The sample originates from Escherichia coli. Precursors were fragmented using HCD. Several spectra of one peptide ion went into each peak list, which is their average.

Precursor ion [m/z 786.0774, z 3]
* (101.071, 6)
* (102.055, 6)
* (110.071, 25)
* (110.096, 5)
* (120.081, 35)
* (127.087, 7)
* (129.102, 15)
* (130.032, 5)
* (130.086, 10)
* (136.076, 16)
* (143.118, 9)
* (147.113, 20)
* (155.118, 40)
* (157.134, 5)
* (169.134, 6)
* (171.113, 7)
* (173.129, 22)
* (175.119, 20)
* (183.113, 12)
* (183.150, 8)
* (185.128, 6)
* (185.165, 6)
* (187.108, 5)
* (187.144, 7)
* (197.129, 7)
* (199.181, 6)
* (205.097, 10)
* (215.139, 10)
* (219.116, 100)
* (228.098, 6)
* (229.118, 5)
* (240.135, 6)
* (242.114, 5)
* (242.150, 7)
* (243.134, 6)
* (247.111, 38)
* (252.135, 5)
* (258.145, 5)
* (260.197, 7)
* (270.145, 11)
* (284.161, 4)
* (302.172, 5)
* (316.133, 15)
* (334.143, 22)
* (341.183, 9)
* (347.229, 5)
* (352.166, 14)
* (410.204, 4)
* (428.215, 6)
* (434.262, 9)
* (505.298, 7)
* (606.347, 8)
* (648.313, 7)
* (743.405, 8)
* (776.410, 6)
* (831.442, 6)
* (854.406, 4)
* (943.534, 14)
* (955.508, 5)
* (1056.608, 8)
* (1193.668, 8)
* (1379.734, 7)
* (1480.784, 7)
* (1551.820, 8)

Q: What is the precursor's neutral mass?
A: A neutral mass of 2355.210 Da follows from (m/z − 1.00728) × 3.

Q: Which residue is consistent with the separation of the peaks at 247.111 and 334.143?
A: The gap equals 87.032 and corresponds to serine (S), which has a residue mass of 87.032.

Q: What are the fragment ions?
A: 147.113 (y1+); 260.197 (y2+); 347.229 (y3+); 434.262 (y4+); 505.298 (y5+); 606.347 (y6+); 743.405 (y7+); 1056.608 (y10+); 1193.668 (y11+); 1379.734 (y13+); 1480.784 (y14+); 1551.820 (y15+); 776.410 (y15++); 955.508 (y19++); 247.111 (b2+); 334.143 (b3+); 129.102 (y1-H2O+); 130.086 (y1-NH3+); 183.113 (b2-CH4SO+); 270.145 (b3-CH4SO+); 316.133 (b3-H2O+); 219.116 (a2+); 157.134 (int IA-CO); 185.128 (int IA); 187.108 (int VS); 187.144 (int LT-CO); 197.129 (int LT-H2O); 215.139 (int LT); 240.135 (int GSI-H2O); 258.145 (int GSI); 284.161 (int SLT-H2O); 302.172 (int SLT); 102.055 (immonium E); 110.071 (immonium H)

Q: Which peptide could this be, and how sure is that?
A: M(ox)VSLTGSIATGEHIISHTASSIK [high, 99%]

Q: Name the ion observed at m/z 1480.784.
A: At m/z 1480.784: y14+, corresponding to the last 14 residues (TGEHIISHTASSIK), charge 1+.

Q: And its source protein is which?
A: Gamma-aminobutyraldehyde dehydrogenase (patD, P77674), residues 219 to 241.

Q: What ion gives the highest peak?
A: Peak m/z 219.116 -> a2+: the first 2 residues (MV), charge 1+, minus CO.

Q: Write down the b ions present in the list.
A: b2 and b3.